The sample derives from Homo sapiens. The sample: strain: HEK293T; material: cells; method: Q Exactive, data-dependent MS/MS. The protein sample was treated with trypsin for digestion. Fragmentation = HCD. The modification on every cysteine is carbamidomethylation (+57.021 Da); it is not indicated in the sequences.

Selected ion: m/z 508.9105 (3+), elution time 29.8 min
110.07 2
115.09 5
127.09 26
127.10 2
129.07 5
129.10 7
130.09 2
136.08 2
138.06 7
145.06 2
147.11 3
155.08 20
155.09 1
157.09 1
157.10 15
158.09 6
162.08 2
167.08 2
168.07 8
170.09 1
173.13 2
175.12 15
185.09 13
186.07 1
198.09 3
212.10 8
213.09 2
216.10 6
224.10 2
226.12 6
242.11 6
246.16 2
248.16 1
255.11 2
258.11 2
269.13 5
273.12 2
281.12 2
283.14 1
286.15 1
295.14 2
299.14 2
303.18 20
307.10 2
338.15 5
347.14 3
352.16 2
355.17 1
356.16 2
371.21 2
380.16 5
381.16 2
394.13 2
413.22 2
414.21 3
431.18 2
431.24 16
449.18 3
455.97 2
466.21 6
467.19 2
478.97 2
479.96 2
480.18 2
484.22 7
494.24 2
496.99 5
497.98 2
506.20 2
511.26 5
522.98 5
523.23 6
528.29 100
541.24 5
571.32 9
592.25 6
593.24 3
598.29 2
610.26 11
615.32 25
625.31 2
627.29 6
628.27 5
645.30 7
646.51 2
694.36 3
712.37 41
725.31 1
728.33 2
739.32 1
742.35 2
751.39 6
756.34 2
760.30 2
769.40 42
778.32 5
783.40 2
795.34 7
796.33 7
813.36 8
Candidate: GPGGSQGSQGPSPQGAR
Certainty: confident, 99%
Also possible: -
Modified residues: none
Calculated mass: 1523.7077 Da
Mass error: +1.3 ppm
Bond coverage: 15 of 16
Taxon: Homo sapiens
Neutral mass: 1523.710 Da
Assignments: 127.09: a2 | 129.07: int GA | 145.06: int GS | 155.08: b2 | 157.10: int PS-CO | 158.09: y1-NH3 | 167.08: int PS-H2O | 175.12: y1 | 185.09: int PS | 198.09: int SQ-H2O | 212.10: b3 | 216.10: int SQ | 224.10: int GPS-H2O | 226.12: int PQ | 242.11: int GPS | 246.16: y2 | 255.11: int GSQ-H2O | 269.13: b4 | 273.12: int GSQ | 283.14: int QGP | 286.15: y3-NH3 | 299.14: int PGGS | 303.18: y3 | 338.15: b5-H2O | 356.16: b5 | 414.21: y4-NH3 | 431.24: y4 | 466.21: b6-H2O | 467.19: b6-NH3 | 484.22: b6 | 511.26: y5-NH3 | 523.23: b7-H2O | 528.29: y5 | 541.24: b7 | 610.26: b8-H2O | 615.32: y6 | 628.27: b8 | 694.36: y7-H2O | 712.37: y7 | 728.33: a9 | 751.39: y8-H2O | 756.34: b9 | 769.40: y8 | 795.34: b10-H2O | 796.33: b10-NH3 | 813.36: b10